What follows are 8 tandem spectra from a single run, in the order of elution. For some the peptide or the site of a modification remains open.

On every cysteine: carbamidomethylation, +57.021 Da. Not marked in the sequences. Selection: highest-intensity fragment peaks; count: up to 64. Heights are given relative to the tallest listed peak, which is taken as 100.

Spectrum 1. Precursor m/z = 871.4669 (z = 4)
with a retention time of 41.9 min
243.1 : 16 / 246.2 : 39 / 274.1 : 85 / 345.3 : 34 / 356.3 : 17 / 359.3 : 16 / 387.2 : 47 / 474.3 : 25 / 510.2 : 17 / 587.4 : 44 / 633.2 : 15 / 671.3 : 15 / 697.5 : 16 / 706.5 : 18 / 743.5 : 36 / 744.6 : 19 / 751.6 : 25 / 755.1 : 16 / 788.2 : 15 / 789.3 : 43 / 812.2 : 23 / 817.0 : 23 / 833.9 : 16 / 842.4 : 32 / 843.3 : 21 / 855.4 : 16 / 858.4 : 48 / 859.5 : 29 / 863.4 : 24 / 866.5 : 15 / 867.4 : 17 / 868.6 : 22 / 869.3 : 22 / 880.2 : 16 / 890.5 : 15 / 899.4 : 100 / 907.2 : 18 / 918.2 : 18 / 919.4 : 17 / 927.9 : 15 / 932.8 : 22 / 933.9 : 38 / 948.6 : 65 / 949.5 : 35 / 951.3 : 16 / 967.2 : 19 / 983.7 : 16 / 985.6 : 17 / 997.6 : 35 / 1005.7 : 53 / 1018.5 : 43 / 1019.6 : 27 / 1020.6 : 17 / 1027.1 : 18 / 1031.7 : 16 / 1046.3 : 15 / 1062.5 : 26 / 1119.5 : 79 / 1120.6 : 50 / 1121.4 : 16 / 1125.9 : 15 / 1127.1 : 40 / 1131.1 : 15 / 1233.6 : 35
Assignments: 345.3 y3 +GIR | 474.3 y4 +E | 587.4 y5 +L | 743.5 y7 +GV | 858.4 y8 +N[Deamidated] | 1018.5 y9 +C | 1119.5 y10 +T | 274.1 b2 +CI | 387.2 b3 +I | 855.4 b7 | 842.4 b16 2+ | 899.4 b17 2+ +L | 948.6 b18 2+ +V | 1233.6 b23 2+ | 246.2 a2 | 744.6 y7 isotope | 859.5 y8 isotope | 1019.6 y9 isotope | 1120.6 y10 isotope
Call: CIIPNEKKASGVIDSALVLNQLTCN[Deamidated]GVLEGIR (98%)
Share of listed intensity explained: 48%; From protein: Myosin-3 (myo-3, P12844); Taxon: Caenorhabditis elegans

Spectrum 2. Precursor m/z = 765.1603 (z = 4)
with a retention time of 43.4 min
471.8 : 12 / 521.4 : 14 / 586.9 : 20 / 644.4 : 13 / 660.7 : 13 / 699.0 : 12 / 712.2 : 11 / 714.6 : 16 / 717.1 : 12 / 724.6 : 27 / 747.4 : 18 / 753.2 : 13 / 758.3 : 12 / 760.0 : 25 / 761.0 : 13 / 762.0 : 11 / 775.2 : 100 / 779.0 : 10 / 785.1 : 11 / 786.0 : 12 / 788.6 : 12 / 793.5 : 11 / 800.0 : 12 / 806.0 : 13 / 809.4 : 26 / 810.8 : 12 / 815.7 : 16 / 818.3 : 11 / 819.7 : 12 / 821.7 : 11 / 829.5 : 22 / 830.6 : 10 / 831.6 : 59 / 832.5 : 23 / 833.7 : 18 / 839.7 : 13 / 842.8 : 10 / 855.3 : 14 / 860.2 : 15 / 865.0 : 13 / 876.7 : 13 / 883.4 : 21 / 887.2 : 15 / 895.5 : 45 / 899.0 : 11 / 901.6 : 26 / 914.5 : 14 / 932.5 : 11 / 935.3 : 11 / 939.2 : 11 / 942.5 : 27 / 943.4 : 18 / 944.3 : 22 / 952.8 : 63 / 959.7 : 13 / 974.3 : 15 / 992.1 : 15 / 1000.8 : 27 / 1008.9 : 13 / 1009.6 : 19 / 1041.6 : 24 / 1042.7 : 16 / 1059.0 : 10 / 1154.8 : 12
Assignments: 775.2 y13 2+ | 831.6 y14 2+ +L | 895.5 y15 2+ +Q | 952.8 y16 2+ +N | 758.3 b8 | 829.5 b9 +A | 942.5 b10 +L | 471.8 b10 2+ | 1041.6 b11 +V | 521.4 b11 2+ | 1154.8 b12 +L | 699.0 b14 2+ +NQ | 806.0 b16 2+ +LT | 830.6 b9 isotope | 943.4 b10 isotope | 1042.7 b11 isotope
Call: KASGVIDSALVLNQLTCN[Deamidated]GVLEGIRICR (90%)
Share of listed intensity explained: 39%; From protein: Myosin-3 (myo-3, P12844); Taxon: Caenorhabditis elegans

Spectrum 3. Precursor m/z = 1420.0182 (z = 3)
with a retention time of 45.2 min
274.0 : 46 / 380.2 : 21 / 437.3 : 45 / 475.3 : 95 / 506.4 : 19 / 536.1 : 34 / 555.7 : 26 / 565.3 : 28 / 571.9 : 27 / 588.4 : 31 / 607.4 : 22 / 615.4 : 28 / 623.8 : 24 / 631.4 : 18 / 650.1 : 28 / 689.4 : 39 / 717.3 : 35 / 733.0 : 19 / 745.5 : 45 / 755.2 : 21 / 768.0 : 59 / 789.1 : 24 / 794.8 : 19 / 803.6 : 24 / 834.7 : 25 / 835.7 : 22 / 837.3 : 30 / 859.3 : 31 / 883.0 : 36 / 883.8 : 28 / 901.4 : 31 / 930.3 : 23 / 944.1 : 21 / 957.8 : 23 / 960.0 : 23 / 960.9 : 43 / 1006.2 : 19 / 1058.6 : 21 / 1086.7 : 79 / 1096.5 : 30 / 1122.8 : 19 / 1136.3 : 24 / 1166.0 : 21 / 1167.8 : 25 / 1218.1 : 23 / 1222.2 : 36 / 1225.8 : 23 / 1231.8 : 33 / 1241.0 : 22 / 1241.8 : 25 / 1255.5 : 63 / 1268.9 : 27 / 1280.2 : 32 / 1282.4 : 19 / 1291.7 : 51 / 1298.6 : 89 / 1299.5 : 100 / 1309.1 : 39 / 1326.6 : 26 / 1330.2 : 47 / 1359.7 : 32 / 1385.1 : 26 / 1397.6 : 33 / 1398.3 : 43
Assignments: 475.3 y4 | 588.4 y5 +I | 689.4 y6 +T | 901.4 y8 +VI | 1086.7 y10 +GQ | 1298.6 y12 +PD | 650.1 y12 2+ | 960.0 y17 2+ | 1255.5 y23 2+ | 837.3 y23 3+ | 1326.6 y25 2+ +AA | 1397.6 y27 2+ +AA | 274.0 b2 +LC | 437.3 b3 +Y | 536.1 b4 +V | 607.4 b5 +A | 859.3 b7 +HD | 733.0 b12 2+ | 1096.5 b21-H2O 2+
Call: LCYVAHDFESELAAAASSSSLEKSYELPDGQVITIGNER isolated at M+1 (99%)
Share of listed intensity explained: 37%; From protein: Actin (act-5, O45815); Taxon: Caenorhabditis elegans

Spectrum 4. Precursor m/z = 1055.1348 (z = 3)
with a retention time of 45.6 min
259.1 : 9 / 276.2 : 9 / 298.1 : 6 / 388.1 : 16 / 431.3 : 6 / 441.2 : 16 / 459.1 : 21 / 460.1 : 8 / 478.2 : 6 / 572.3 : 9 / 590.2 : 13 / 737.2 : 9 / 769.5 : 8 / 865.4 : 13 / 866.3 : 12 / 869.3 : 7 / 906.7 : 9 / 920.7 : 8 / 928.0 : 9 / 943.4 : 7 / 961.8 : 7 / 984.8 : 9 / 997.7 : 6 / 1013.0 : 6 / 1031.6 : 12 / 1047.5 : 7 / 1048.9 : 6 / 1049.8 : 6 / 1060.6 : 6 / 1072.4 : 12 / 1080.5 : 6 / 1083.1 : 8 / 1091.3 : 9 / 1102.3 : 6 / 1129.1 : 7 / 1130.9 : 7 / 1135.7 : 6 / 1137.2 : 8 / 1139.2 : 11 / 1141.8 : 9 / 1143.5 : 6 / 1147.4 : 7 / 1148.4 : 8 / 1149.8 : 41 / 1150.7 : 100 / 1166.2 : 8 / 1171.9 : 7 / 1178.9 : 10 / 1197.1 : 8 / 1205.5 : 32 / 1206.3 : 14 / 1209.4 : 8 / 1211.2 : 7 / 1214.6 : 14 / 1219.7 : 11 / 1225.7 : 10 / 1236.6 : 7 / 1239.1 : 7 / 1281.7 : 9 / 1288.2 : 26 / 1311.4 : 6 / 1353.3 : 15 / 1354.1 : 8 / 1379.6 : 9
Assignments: none made
Call: no reliable match

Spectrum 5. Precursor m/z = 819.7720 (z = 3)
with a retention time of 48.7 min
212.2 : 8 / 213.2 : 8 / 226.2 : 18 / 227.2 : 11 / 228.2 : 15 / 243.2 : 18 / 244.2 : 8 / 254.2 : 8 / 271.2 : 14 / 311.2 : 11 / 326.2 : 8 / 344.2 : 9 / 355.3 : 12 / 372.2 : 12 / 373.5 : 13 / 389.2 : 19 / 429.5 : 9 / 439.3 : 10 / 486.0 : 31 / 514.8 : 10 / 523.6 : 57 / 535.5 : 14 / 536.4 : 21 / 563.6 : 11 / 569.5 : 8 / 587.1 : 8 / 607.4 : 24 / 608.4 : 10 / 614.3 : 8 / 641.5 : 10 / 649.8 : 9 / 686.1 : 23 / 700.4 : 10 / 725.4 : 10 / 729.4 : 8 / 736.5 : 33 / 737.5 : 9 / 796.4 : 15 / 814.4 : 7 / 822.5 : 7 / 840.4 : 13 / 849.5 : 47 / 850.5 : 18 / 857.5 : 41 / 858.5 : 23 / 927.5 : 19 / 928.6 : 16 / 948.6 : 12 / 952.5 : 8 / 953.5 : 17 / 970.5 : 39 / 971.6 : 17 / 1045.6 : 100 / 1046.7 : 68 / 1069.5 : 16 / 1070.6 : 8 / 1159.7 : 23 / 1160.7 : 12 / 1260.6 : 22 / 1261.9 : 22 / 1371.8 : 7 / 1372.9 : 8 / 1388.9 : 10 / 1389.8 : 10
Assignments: 389.2 y4 | 536.4 y5 +F | 607.4 y6 +A | 736.5 y7 +E | 849.5 y8 +L | 948.6 y9 +V | 1045.6 y10 +P | 523.6 y10 2+ | 1159.7 y11 +N | 1260.6 y12 +T | 1388.9 y13 +Q | 271.2 b2 +K[Carbamyl]V | 372.2 b3 +T | 614.3 b5 +LE | 729.4 b6 +D | 857.5 b7 +Q | 429.5 b7 2+ | 970.5 b8 +I | 486.0 b8 2+ | 1069.5 b9 +V | 535.5 b9 2+ | 649.8 b11 2+ +QT | 1371.8 y13-NH3 | 254.2 b2-NH3 | 355.3 b3-NH3 | 840.4 b7-NH3 | 953.5 b8-NH3 | 344.2 a3 | 243.2 a2 or b4 2+ | 796.4 b14-NH3 2+ or b14-H2O 2+ | 952.5 b8-H2O or b17-H2O 2+ | 608.4 y6 isotope | 737.5 y7 isotope | 850.5 y8 isotope | 858.5 b7 isotope | 971.6 b8 isotope | 1046.7 y10 isotope | 1070.6 b9 isotope | 1160.7 y11 isotope | 1372.9 y13-NH3 isotope | 1389.8 y13 isotope
Call: K[Carbamyl]VTLEDQIVQTNPVLEAFGNAK (85%) or something unlisted (15%)
Share of listed intensity explained: 76%

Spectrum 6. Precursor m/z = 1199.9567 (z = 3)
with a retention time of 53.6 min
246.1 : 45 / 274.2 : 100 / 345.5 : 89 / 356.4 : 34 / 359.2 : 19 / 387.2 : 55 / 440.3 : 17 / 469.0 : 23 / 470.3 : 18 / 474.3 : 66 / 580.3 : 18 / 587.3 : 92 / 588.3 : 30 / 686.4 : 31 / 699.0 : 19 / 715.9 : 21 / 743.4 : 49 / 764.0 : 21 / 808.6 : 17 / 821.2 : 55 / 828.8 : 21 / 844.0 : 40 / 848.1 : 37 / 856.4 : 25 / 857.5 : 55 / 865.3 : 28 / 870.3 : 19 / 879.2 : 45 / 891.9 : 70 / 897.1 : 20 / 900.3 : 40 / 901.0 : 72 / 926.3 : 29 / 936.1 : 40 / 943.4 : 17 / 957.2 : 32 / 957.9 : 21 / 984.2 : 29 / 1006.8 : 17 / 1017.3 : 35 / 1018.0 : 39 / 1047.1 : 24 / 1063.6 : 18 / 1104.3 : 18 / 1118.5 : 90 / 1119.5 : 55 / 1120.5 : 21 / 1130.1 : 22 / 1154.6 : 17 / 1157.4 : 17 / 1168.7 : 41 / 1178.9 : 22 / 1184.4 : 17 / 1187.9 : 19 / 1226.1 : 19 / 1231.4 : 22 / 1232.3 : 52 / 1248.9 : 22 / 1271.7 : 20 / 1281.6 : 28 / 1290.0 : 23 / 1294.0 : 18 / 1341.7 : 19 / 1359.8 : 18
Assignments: 474.3 y4 | 587.3 y5 +L | 686.4 y6 +V | 743.4 y7 +G | 857.5 y8 +N | 1017.3 y9 +C | 1118.5 y10 +T | 1359.8 y12 +QL | 274.2 b2 +CI | 387.2 b3 +I | 1154.6 b9 | 957.2 b17 2+ | 1006.8 b18 2+ +V | 1184.4 b21 2+ +LNQ | 1104.3 b30 3+ | 580.3 b5-H2O | 1281.6 b11-NH3 | 246.1 a2 | 359.2 a3 | 900.3 y16 2+ or b16 2+ | 1341.7 y25-H2O 2+ or y12-H2O | 588.3 y5 isotope | 1119.5 y10 isotope
Call: CIIPNEK[Carbamyl]KQSGMIDAALVLNQLTCNGVLEGIR (45%) or CIIPNEKK[Carbamyl]QSGMIDAALVLNQLTCNGVLEGIR (40%)
The peaks do not settle the modification site.

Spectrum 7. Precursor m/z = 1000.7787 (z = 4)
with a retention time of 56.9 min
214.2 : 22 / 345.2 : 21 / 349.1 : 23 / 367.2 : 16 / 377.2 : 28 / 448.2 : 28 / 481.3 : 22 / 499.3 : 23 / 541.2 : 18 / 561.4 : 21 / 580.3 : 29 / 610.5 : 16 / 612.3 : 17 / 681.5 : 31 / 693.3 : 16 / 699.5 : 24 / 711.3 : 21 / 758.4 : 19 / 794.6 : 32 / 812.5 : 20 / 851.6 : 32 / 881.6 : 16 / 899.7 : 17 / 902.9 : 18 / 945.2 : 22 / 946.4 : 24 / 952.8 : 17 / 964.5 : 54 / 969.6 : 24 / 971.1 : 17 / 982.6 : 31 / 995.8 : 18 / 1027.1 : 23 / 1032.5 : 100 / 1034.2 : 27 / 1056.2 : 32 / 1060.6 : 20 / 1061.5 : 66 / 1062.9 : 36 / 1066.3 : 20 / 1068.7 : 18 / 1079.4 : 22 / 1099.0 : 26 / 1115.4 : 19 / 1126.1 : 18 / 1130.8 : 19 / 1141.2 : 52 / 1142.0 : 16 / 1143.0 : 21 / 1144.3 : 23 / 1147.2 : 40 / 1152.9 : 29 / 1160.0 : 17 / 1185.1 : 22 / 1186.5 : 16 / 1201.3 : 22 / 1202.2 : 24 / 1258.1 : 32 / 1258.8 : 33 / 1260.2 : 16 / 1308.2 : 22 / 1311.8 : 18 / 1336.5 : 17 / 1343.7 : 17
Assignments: 345.2 y3 +TPK | 1144.3 y20 2+ | 1258.1 y22 2+ +LD | 1343.7 y24 2+ +AV | 1032.5 y28 3+ | 1061.5 y29 3+ +S | 1147.2 y31 3+ +QE | 214.2 b3 +AAA | 377.2 b4 +Y | 448.2 b5 +A | 561.4 b6 +L | 969.6 b19-H2O 2+ | 1034.2 b20-H2O 2+
Call: AAAYALQESPVVNAVLDENEIVYRHFVDISVAVATPK isolated at M+1 (85%) or something unlisted (15%)
Share of listed intensity explained: 28%; From protein: Dihydrolipoyllysine-residue succinyltransferase component of 2-oxoglutarate dehydrogenase complex, mitochondrial (dlst-1, O45148); Taxon: Caenorhabditis elegans

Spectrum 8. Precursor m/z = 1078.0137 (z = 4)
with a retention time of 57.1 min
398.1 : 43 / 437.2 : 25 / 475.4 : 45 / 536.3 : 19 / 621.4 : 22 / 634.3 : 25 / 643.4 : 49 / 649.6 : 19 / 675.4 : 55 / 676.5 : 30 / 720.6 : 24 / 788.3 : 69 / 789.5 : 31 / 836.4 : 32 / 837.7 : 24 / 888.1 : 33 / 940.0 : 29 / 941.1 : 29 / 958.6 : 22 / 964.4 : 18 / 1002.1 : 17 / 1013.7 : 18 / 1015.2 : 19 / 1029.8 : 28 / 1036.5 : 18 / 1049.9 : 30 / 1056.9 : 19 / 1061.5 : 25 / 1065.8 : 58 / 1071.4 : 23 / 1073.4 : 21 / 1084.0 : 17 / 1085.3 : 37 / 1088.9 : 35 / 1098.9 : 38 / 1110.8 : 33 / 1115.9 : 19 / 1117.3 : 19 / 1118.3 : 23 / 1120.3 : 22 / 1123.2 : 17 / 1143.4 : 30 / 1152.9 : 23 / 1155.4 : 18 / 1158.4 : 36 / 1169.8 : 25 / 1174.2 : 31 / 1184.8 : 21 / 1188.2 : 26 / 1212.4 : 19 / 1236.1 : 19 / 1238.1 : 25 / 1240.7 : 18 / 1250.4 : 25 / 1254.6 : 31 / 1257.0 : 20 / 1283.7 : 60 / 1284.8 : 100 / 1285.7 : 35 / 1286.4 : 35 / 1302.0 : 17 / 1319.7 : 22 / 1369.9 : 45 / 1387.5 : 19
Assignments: 475.4 y4 | 675.4 y6 +TV | 788.3 y7 +I | 1284.8 y12 | 1283.7 y24 2+ | 1369.9 y26 2+ +TA | 437.2 b3 +LCY | 536.3 b4 +V | 720.6 b6 +AL | 964.4 b8-H2O | 1073.4 prec-H2O 4+ | 676.5 y6 isotope | 1285.7 y12 isotope
Call: LCYVALDFEQEMATAASSSSLEKSYELPDGQVITVGNER isolated at M+1 (65%) or LCYVALDFEQEMATAASSSSLEKSYELPDGQ[Deamidated]VITVGNER (20%) or something unlisted (15%)
A deamidated peptide is hard to tell from a heavier isotope of the unmodified one.

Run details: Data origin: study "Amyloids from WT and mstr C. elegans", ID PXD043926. Material from Caenorhabditis elegans was analysed. The study profiles the amyloid proteome of Caenorhabditis elegans, comparing wild-type (N2) worms with an mstr strain. Amyloids were enriched from young adult worms and analysed by bottom-up proteomics. Sample conditions: strain: N2; genotype: wild type; material: whole worms; time: young adult; extract: amyloid enrichment (water-recovered, NaCl-precipitated insoluble fraction). Protein digestion was performed with trypsin. MS/MS on Orbitrap Fusion Lumos, fragmentation by HCD. Fragment tolerance: 0.5 m/z.